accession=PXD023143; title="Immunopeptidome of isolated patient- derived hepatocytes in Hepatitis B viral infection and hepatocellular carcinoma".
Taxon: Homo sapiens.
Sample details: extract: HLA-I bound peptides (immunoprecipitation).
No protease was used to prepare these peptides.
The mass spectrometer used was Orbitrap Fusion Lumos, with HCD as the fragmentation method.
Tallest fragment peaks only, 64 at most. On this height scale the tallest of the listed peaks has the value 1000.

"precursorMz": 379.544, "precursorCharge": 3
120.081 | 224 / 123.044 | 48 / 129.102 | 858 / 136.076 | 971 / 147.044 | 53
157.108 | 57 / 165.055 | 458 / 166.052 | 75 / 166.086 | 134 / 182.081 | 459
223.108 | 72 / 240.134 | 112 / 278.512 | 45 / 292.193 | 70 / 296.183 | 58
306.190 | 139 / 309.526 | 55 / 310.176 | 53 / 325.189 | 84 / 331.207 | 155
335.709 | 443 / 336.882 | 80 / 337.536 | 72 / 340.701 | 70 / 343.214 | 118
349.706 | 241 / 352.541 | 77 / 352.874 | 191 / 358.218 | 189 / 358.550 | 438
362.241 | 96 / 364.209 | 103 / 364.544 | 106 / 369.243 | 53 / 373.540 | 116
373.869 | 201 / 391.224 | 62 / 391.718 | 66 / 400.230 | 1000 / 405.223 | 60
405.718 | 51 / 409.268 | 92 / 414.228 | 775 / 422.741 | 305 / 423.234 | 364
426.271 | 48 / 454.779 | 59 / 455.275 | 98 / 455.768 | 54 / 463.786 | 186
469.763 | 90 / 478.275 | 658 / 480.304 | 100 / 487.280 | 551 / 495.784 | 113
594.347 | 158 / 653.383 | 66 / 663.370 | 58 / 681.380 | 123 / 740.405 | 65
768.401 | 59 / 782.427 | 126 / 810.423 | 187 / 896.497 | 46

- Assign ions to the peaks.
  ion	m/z
Imm-Y	136.08
b2^2	157.11
y1	182.08
b2-17	296.18
b5^2	306.19
y2	310.18
b6-18^2	340.70
b6^2	349.71
p-18^3	373.54
p-17^3	373.87
b7-18^2	405.22
b7-17^2	405.72
b3-17	409.27
b7^2	414.23
int. RLAN	455.28
b8-17^2	469.76
b8^2	478.28
b4-17	480.30
b5-17	594.35
b6-17	681.38
b7-17	810.42

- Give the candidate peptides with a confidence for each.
  1) RRLANSEKY - confident

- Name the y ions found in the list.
  y1 and y2.

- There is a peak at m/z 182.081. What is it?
  The peak at m/z 182.081 is assigned to y1, which represents the last residue (Y), charge 1+.

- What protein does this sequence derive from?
  Lysine-specific demethylase 4B (KDM4B, O94953), residues 99 to 107.